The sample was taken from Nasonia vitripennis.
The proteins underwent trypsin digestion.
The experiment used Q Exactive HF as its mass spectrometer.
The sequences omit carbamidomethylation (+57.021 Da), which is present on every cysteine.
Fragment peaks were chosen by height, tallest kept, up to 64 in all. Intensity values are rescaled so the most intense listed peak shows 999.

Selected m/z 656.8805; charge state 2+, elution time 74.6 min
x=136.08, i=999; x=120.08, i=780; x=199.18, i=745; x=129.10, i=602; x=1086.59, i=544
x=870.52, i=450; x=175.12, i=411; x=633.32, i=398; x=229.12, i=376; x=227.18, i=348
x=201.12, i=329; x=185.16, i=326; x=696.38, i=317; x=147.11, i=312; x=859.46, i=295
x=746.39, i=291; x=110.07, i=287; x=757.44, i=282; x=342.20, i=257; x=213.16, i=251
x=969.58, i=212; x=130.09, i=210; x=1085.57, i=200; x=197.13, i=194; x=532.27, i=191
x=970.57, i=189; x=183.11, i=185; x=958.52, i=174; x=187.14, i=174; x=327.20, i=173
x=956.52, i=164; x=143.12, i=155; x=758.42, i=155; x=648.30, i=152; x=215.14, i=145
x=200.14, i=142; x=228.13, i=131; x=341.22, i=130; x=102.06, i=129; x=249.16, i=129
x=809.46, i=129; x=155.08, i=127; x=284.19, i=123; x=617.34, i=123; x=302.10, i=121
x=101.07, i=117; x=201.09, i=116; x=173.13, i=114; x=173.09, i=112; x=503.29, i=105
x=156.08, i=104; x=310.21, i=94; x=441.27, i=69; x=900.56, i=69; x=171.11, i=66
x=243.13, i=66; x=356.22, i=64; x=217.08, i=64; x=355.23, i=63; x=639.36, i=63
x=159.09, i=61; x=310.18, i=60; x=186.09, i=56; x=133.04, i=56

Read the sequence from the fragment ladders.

Precursor neutral mass is 1311.746 Da (m/z 656.8805, charge state 2+).

Reading the y ions from the C-terminus, with water plus a proton (19.018) as the start:
y1 175.12: +156.10 = R
y(n) 503.29: +328.17 = a stretch of undetermined residues
y(n) 617.34: +114.05 = N
y(n) 746.39: +129.05 = E
y(n) 859.46: +113.07 = L/I
y(n) 958.52: +99.06 = V
y(n) 1086.59: +128.07 = possibly Q, or A + G
From the final y ion to the full peptide (MH+): 226.16 = a gap consistent with L/I + L/I

Start at 1.007 (a proton) and follow the b series from the N-terminus:
b2 227.18: +226.17 = a gap consistent with L/I + L/I
b3 284.19: +57.01 = G
b4 355.23: +71.04 = A

So far the sequence reads <226.17>GAVLEN<328.17>R, with masses in place of the unread parts. L = Leu or Ile.

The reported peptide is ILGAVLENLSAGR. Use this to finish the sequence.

226.17: IL, 226.168 by calculation
328.17: LSAG, 328.175 by calculation
Calculated mass 1311.751 Da; observed 1311.746 Da.

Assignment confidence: very high, 99%
Fragment matches: 102.06 immonium E | 175.12 y1+ | 199.18 a2+ | 227.18 b2+ | 228.13 internal GAV | 284.19 b3+ | 341.22 internal LGAV | 355.23 b4+ | 503.29 y5+ | 617.34 y6+ | 746.39 y7+ | 859.46 y8+ | 958.52 y9+ | 1086.59 y11+
Probable co-eluting peptide: IDIVINNAGILR [z=2] - 229.12 b2+ | 342.20 b3+ | 441.27 b4+ | 870.52 y8+ | 969.58 y9+